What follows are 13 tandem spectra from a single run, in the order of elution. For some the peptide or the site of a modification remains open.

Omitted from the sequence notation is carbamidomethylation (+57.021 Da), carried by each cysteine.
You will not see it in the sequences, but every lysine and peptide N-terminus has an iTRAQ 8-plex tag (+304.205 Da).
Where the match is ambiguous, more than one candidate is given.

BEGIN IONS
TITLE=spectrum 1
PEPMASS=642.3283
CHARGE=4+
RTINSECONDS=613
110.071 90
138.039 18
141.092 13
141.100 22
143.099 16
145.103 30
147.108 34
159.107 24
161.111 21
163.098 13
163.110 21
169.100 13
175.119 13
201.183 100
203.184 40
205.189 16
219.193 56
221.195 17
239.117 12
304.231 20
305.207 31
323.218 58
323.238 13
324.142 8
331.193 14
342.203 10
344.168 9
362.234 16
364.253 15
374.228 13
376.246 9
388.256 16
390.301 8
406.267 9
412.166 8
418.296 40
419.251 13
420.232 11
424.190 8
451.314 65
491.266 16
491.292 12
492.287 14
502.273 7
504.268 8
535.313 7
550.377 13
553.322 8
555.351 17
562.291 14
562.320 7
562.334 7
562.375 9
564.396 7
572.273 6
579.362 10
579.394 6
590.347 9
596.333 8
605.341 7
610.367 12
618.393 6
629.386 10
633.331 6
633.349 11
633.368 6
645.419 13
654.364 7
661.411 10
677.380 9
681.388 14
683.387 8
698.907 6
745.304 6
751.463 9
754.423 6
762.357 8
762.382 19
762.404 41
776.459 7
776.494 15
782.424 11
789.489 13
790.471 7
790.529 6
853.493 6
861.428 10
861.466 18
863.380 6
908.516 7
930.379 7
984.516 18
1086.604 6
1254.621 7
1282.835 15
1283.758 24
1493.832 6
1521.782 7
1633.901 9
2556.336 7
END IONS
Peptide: ADAAEVPAASDSTN(deam)ANPEVK
Conf.: 40%
Other contenders: ADAAEVPAASDSTNANPEVK via the M+1 peak, probability 30%; ADAAEVPAASDSTNAN(deam)PEVK, probability 25%
Observed mass: 2565.284 Da
What each peak is (first sequence): 451.314 -> y1, 762.404 -> b5, 861.466 -> b6, 776.494 -> y4, 550.377 -> y2, 633.349 -> b4, 661.411 -> y3-18, 376.246 -> b1, 562.320 -> b3

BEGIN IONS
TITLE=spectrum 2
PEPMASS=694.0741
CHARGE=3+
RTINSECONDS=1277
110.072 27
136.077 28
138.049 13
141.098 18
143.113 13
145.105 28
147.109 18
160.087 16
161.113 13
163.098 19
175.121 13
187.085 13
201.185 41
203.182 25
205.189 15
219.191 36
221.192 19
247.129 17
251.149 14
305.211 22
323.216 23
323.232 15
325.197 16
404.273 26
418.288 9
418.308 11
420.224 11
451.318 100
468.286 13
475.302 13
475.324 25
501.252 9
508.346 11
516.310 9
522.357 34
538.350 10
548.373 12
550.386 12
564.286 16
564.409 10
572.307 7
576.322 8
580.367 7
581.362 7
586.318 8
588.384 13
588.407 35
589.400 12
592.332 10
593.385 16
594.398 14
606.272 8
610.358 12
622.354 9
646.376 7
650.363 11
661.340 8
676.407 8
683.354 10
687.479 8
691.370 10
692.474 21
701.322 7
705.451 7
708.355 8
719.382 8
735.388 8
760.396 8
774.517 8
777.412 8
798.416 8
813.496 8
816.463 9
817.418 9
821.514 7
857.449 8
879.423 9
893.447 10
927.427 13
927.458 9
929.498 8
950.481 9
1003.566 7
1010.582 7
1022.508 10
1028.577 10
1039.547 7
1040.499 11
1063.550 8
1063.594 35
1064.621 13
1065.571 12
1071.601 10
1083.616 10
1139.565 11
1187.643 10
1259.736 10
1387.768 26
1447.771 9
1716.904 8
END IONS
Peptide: VAIVSSSDPVQ(deam)VAAK
Conf.: 60%
Other contenders: VAIVSSSDPVQVAAK via the M+1 peak, probability 30%
Observed mass: 2079.200 Da
What each peak is (first sequence): 451.318 -> y1, 1063.594 -> b8, 588.407 -> b3, 522.357 -> y2, 404.273 -> b1, 475.324 -> b2, 692.474 -> y4, 593.385 -> y3, 610.358 -> y9^2, 1259.736 -> b10, 687.479 -> b4, 774.517 -> b5, 821.514 -> y5

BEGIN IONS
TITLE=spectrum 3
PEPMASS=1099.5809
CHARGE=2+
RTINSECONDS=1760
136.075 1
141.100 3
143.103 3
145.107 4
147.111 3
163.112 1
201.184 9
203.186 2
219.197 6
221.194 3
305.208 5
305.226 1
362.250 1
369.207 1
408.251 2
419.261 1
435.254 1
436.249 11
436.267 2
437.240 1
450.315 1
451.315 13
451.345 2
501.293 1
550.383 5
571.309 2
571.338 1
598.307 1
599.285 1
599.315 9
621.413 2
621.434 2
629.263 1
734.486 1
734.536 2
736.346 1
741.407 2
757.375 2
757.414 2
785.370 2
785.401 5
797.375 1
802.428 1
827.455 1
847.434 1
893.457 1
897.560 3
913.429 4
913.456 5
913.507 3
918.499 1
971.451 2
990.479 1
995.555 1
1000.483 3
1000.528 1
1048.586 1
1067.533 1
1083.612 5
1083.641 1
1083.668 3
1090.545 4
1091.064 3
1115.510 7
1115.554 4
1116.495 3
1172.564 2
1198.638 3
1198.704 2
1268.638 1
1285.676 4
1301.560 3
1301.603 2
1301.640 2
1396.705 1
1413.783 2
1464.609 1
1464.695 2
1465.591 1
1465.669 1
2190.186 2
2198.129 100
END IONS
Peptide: MYWQSN(deam)GEYLAVK
Conf.: 99%
Other contenders: none close
Share of listed intensity explained: 59%
Observed mass: 2197.147 Da
Order not shown by the fragments: G7-E8, Y9-L10
What each peak is: 2198.129 -> p, 451.315 -> y1, 436.249 -> b1, 599.315 -> b2, 1115.510 -> b6, 913.456 -> b4, 550.383 -> y2, 785.401 -> b3, 1285.676 -> y9, 1000.483 -> b5, 1091.064 -> p-17^2, 1198.638 -> y8, 897.560 -> y5, 1301.560 -> b8, 408.251 -> a1, 757.414 -> a3, 621.434 -> y3, 136.075 -> imm(Y), 1083.641 -> y7, 1396.705 -> y10-17

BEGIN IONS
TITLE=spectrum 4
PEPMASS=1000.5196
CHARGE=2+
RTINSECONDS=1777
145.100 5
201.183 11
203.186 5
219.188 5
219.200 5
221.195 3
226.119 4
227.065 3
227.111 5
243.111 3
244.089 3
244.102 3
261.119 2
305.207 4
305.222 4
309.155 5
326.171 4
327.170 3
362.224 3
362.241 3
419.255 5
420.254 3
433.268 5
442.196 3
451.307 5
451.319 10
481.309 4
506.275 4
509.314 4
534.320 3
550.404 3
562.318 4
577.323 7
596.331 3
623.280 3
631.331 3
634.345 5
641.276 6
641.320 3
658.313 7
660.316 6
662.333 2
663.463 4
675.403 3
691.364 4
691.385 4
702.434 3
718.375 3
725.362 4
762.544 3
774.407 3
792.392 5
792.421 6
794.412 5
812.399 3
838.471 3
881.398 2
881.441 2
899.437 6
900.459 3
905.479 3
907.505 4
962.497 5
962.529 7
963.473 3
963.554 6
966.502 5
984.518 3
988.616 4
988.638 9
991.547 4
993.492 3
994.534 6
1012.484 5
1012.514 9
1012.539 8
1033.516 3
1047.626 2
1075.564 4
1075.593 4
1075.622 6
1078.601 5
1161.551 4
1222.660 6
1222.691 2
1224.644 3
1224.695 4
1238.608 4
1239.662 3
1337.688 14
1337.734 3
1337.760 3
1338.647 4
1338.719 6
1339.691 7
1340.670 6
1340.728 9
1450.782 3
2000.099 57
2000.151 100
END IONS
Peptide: unassigned
Observed mass: 1999.025 Da

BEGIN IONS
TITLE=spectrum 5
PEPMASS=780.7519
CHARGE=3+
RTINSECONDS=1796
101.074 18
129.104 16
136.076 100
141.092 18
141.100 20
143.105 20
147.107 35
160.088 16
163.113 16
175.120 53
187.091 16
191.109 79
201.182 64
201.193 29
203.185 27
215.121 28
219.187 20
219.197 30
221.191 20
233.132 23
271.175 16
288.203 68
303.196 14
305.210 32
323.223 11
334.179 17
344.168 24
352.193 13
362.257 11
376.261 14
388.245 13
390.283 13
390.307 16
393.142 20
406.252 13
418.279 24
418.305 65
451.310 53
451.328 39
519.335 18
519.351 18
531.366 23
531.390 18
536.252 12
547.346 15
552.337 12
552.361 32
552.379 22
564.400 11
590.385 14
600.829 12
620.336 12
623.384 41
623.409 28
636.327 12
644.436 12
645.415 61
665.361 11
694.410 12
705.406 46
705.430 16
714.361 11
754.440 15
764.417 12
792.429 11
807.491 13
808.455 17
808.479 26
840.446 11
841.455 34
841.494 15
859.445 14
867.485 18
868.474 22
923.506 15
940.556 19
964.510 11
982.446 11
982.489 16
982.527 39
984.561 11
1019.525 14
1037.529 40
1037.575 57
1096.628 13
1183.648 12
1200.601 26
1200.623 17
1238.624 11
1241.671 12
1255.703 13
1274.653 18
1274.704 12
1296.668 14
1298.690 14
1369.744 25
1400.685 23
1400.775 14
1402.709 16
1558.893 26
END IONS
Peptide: LLNYN(deam)NYAEVSMATK
Conf.: 95%
Other contenders: none close
Share of listed intensity explained: 28%
Observed mass: 2339.234 Da
Order not shown by the fragments: A8-E9
What each peak is: 136.076 -> imm(Y), 418.305 -> b1, 645.415 -> b3, 1037.575 -> b6, 451.310 -> y1, 841.455 -> y5, 305.210 -> cleaved tag, 552.361 -> y2, 623.409 -> y3, 808.479 -> b4, 1400.685 -> b9, 940.556 -> y6, 531.390 -> b2, 1200.623 -> b7, 390.307 -> a1, 754.440 -> y4, 923.506 -> b5, 1019.525 -> b6-18, 303.196 -> y3-18^2

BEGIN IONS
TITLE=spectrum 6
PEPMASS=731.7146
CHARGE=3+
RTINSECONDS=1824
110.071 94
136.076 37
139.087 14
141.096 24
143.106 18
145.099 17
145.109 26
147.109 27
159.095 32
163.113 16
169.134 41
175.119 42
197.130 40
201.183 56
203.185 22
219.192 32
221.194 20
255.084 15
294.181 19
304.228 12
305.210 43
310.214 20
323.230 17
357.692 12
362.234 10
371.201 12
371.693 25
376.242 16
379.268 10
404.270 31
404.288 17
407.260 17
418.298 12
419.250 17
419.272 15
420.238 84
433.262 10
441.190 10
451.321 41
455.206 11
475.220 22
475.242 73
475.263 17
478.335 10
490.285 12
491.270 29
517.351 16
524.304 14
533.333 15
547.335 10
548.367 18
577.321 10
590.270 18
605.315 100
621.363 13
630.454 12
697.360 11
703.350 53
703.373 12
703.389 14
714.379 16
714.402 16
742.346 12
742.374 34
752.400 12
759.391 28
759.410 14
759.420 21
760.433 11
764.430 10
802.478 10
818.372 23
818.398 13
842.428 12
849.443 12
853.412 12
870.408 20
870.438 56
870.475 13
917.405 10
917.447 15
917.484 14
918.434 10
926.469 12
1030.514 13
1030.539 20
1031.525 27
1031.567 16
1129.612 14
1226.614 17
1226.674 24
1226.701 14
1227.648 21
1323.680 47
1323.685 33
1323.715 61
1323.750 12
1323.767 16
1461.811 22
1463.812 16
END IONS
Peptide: N(deam)ANHQPPVLVDLDWNR
Conf.: 85%
Other contenders: NAN(deam)HQPPVLVDLDWNR, probability 10%
Share of listed intensity explained: 40%
Observed mass: 2192.122 Da
Order not shown by the fragments: W14-N15
What each peak is (first sequence): 605.315 -> b3, 110.071 -> imm(H), 420.238 -> b1, 475.242 -> y3, 1323.715 -> y11, 870.438 -> b5, 703.350 -> y5, 305.210 -> cleaved tag, 175.119 -> y1, 742.374 -> b4, 491.270 -> b2, 371.693 -> b4^2, 1226.674 -> y10, 818.372 -> y6, 1030.539 -> y8, 310.214 -> internal-PVL, 294.181 -> internal-PPV, 590.270 -> y4, 714.379 -> a4, 917.447 -> y7, 524.304 -> internal-PVLVD, 1129.612 -> y9, 621.363 -> internal-PPVLVD, 853.412 -> b5-17, 577.321 -> a3

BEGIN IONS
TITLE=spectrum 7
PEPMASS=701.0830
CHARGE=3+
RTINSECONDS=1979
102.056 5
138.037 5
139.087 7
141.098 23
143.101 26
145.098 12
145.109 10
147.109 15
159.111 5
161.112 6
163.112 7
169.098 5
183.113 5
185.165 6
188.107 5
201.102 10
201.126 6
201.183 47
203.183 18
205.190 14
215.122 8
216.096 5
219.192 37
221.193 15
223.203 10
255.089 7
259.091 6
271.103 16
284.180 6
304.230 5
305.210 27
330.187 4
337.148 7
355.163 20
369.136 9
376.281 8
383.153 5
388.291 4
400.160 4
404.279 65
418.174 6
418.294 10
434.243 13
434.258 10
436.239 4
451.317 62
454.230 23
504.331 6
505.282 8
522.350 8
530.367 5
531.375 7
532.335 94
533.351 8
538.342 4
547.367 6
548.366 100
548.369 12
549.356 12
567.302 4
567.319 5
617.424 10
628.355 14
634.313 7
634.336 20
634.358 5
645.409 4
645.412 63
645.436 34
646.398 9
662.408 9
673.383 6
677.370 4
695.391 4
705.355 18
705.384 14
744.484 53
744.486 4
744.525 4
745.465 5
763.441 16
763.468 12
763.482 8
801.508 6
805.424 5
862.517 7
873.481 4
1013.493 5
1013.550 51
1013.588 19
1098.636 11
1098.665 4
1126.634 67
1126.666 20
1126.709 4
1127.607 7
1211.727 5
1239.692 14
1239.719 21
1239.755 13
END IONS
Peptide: VQIVGDD(-h2o)LLVTNPK
Conf.: 50%
Other contenders: VQIVGD(-h2o)DLLVTNPK, probability 40%
Observed mass: 2100.227 Da
What each peak is (first sequence): 532.335 -> b2, 1126.634 -> b8, 404.279 -> b1, 645.412 -> b3, 451.317 -> y1, 1013.550 -> b7, 305.210 -> cleaved tag, 1239.719 -> b9, 548.369 -> y2, 1098.636 -> a8, 617.424 -> a3, 369.136 -> internal-VGDD(-h2o), 662.408 -> y3, 376.281 -> a1, 862.517 -> y5, 801.508 -> b5, 383.153 -> internal-GDD(-h2o)L, 1211.727 -> a9, 744.486 -> b4

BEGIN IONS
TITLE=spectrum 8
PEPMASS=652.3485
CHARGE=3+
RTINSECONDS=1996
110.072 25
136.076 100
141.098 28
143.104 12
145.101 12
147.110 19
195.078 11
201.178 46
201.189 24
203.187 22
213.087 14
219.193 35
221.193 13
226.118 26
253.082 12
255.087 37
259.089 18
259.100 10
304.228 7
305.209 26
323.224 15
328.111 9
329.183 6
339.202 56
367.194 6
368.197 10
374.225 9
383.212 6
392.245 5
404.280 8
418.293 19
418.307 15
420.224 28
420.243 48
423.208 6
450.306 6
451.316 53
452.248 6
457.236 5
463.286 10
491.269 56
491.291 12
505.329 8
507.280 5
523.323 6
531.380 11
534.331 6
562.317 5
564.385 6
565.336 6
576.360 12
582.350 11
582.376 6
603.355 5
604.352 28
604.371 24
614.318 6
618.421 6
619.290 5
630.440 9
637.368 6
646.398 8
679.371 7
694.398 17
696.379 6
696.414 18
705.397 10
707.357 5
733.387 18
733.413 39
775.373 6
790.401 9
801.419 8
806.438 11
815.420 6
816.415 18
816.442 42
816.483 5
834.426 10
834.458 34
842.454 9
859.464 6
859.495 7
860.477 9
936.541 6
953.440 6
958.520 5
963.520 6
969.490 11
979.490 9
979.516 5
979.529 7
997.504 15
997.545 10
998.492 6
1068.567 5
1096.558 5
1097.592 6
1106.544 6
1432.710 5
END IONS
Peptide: N(deam)ALETYVYNMK
Conf.: 99%
Other contenders: none close
Share of listed intensity explained: 37%
Observed mass: 1954.024 Da
Order not shown by the fragments: none
What each peak is: 136.076 -> imm(Y), 491.269 -> b2, 451.316 -> y1, 420.243 -> b1, 816.442 -> b5-18, 733.413 -> b4, 834.458 -> b5, 604.352 -> b3, 305.209 -> cleaved tag, 696.414 -> y3, 997.504 -> b6, 576.360 -> a3, 582.350 -> y2, 463.286 -> a2, 842.454 -> y4-17, 679.371 -> y3-17, 859.464 -> y4, 565.336 -> y2-17, 979.516 -> b6-18, 392.245 -> a1, 1096.558 -> b7, 958.520 -> y5

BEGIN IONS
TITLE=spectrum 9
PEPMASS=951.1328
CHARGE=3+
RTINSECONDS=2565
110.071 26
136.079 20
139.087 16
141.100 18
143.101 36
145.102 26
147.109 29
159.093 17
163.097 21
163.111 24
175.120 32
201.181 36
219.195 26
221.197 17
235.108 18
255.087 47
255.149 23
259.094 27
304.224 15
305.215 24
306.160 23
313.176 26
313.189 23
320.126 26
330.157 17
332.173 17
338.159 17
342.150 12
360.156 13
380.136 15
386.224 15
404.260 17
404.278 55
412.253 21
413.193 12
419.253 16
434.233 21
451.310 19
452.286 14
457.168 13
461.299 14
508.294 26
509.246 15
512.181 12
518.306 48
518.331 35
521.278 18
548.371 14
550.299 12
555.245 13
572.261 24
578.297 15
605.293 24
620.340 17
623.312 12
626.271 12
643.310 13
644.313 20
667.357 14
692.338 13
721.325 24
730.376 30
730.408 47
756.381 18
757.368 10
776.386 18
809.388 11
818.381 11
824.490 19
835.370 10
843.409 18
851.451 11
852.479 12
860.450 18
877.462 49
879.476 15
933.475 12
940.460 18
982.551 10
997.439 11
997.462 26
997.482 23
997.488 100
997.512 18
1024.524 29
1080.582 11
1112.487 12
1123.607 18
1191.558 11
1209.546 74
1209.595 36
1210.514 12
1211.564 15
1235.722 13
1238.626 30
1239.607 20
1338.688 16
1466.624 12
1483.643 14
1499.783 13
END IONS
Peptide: VNPN(deam)FFVDFGAEPDGPSLAHEMR
Conf.: 90%
Other contenders: VN(deam)PNFFVDFGAEPDGPSLAHEMR, probability 5%
Share of listed intensity explained: 34%
Observed mass: 2850.377 Da
Order not shown by the fragments: P3-N4, F9-E12, P13-D14, H20-E21
What each peak is (first sequence): 997.488 -> y9, 1209.546 -> y11, 404.278 -> b1, 877.462 -> b5, 730.408 -> b4, 518.331 -> b2, 175.120 -> y1, 1238.626 -> b8, 1024.524 -> b6, 320.126 -> internal-DFG, 110.071 -> imm(H), 572.261 -> y4, 605.293 -> y11^2, 306.160 -> y2, 843.409 -> y7, 756.381 -> y6, 940.460 -> y8, 1123.607 -> b7, 860.450 -> b5-17, 360.156 -> internal-PN(deam)F, 643.310 -> y5, 555.245 -> y4-17, 626.271 -> y5-17, 1191.558 -> y11-18

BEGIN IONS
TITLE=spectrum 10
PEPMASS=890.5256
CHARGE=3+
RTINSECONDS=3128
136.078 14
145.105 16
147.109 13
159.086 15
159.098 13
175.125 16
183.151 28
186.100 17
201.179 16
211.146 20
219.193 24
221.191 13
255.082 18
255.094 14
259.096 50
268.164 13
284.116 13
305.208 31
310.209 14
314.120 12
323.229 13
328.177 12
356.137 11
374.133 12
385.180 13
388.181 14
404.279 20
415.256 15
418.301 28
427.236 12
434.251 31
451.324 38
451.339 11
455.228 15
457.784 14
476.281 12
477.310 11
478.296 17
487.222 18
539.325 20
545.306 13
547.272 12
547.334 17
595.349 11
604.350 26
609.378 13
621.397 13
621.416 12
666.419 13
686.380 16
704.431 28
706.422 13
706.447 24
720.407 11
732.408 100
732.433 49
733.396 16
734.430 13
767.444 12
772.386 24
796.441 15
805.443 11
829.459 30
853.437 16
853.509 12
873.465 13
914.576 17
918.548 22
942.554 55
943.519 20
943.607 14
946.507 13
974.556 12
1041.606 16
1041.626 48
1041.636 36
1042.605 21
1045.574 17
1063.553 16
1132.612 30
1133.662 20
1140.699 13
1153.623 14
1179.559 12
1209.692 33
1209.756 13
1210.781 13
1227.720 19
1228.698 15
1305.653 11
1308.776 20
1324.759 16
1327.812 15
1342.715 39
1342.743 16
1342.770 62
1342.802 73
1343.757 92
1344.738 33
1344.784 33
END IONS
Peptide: ELGQPLVVSVPISQINTITSLR via the M+1 peak
Conf.: 90%
Other contenders: ELGQPLVVSVPISQIN(deam)TITSLR, probability 10%
Share of listed intensity explained: 28%
Observed mass: 2668.555 Da (M+1 peak)
Order not shown by the fragments: P11-I12, Q14-I18, T19-R22
What each peak is (first sequence): 732.408 -> b4, 1342.770 -> y12, 942.554 -> b6, 1041.626 -> b7, 1209.692 -> b9-18, 434.251 -> b1, 305.208 -> cleaved tag, 1132.612 -> y10, 829.459 -> b5, 604.350 -> b3, 1308.776 -> b10-18, 1227.720 -> b9, 547.334 -> b2, 1045.574 -> y9, 1324.759 -> y12-18, 1228.698 -> y11-17, 310.209 -> internal-PLV, 1140.699 -> b8, 476.281 -> y4

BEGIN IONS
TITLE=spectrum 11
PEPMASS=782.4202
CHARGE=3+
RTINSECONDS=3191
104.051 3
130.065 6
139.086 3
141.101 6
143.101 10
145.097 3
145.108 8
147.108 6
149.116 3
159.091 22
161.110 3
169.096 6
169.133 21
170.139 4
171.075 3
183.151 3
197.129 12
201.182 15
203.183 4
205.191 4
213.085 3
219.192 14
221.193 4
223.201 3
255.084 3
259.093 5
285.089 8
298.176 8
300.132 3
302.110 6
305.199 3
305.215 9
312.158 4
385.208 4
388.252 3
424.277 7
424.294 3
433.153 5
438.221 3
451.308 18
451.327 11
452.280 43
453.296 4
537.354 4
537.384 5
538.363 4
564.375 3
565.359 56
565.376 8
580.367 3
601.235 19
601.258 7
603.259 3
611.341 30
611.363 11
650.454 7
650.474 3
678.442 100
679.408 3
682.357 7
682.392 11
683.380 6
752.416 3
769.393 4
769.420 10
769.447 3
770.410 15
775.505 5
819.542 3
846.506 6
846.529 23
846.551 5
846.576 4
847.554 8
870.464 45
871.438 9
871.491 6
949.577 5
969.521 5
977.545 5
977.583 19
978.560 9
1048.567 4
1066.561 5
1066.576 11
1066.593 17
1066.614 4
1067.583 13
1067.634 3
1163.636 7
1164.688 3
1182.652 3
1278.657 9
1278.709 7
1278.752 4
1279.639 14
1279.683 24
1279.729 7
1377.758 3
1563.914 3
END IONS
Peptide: FLLPAMWDPVTSACK via the M+1 peak
Conf.: 99%
Other contenders: none close
Share of listed intensity explained: 53%
Observed mass: 2344.239 Da (M+1 peak)
Order not shown by the fragments: none
What each peak is: 678.442 -> b3, 565.359 -> b2, 870.464 -> y5, 452.280 -> b1, 611.341 -> y2, 846.529 -> b5, 159.091 -> imm(W), 169.133 -> internal-PV-28, 977.583 -> b6, 1066.593 -> y7, 197.129 -> internal-PV, 451.327 -> y1, 682.392 -> y3, 769.420 -> y4, 298.176 -> internal-PVT, 1278.709 -> b8, 650.454 -> a3, 1163.636 -> b7, 141.101 -> internal-PA-28, 169.096 -> internal-PA, 433.153 -> internal-MWD, 969.521 -> y6, 949.577 -> a6, 775.505 -> b4, 1048.567 -> y7-18, 385.208 -> y4^2, 424.294 -> a1, 104.051 -> imm(M), 213.085 -> internal-DP

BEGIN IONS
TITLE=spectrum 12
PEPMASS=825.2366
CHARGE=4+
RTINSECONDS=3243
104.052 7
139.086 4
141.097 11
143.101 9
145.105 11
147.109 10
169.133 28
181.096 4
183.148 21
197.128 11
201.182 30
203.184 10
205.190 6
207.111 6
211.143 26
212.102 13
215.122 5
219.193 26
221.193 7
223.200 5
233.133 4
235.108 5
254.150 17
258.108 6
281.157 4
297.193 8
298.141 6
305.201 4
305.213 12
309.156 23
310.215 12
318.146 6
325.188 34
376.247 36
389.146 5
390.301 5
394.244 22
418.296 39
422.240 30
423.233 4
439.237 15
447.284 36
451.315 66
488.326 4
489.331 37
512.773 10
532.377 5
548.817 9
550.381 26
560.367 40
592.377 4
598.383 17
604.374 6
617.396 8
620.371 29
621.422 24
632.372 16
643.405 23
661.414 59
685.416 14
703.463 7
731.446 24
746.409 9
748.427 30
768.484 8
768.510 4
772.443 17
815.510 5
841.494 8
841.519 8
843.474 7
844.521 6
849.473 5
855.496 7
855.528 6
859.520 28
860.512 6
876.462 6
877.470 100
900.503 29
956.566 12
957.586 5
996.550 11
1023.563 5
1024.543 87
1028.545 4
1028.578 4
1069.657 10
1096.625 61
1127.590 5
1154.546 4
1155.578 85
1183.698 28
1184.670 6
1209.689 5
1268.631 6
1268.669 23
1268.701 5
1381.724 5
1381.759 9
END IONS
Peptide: AALTPTPLNPPNLPLVLNSITSFAVK via the M+1 peak
Conf.: 50%
Other contenders: AALTPTPLNPPNLPLVLN(deam)SITSFAVK, probability 25%; AALTPTPLNPPN(deam)LPLVLNSITSFAVK, probability 15%; AALTPTPLN(deam)PPNLPLVLNSITSFAVK, probability 10%
Observed mass: 3296.917 Da (M+1 peak)
What each peak is (first sequence): 451.315 -> y1, 661.414 -> b4, 560.367 -> b3, 376.247 -> b1, 447.284 -> b2, 325.188 -> internal-PLN, 422.240 -> internal-PLNP, 1183.698 -> b9, 859.520 -> b6, 550.381 -> y2, 621.422 -> y3, 309.156 -> internal-NPP, 643.405 -> b4-18, 632.372 -> internal-PPNLPL, 305.213 -> cleaved tag, 956.566 -> b7, 1069.657 -> b8, 841.519 -> b6-18, 768.484 -> y4, 855.528 -> y5, 532.377 -> a3

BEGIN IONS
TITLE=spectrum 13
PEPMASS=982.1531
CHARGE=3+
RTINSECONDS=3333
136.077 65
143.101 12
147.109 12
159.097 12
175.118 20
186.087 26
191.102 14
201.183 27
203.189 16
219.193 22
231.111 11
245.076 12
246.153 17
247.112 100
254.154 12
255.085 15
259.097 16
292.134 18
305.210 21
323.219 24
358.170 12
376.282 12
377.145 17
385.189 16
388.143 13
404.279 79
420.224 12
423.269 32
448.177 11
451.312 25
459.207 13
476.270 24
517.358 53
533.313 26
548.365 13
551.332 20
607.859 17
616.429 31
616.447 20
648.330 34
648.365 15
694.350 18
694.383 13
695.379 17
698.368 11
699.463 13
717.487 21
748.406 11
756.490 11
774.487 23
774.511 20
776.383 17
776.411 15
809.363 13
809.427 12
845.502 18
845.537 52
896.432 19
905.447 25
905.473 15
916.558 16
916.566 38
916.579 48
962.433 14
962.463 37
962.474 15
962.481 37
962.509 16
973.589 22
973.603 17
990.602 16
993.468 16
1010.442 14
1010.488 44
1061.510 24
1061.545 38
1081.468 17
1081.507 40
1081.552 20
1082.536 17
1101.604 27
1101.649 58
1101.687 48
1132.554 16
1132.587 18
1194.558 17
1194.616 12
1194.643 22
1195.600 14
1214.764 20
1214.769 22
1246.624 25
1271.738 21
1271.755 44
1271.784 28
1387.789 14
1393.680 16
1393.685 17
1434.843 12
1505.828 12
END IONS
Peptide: VEN(deam)QEGVANFDEILANSDAFMVAR
Conf.: 75%
Other contenders: VENQ(deam)EGVANFDEILANSDAFMVAR, probability 20%
Observed mass: 2943.437 Da
What each peak is (first sequence): 404.279 -> b1, 1010.488 -> y9, 1081.507 -> y10, 1061.545 -> b7, 533.313 -> b2, 1246.624 -> b9, 905.447 -> b5, 476.270 -> y4, 175.118 -> y1, 896.432 -> y8, 1132.587 -> b8, 776.383 -> y14^2, 1393.685 -> b10, 377.145 -> internal-NFD, 246.153 -> y2, 962.474 -> b6, 776.411 -> b4, 694.383 -> y6, 1194.616 -> y11, 376.282 -> a1

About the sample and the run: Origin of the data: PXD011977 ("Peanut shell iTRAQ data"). The sample was obtained from Arachis hypogaea. Conditions of this sample: run type: fraction series; material: shell; extract: high-pH reversed-phase peptide fraction; itraq channels: mixed treatment conditions. The sample was digested using trypsin. Spectra were acquired on TripleTOF 5600.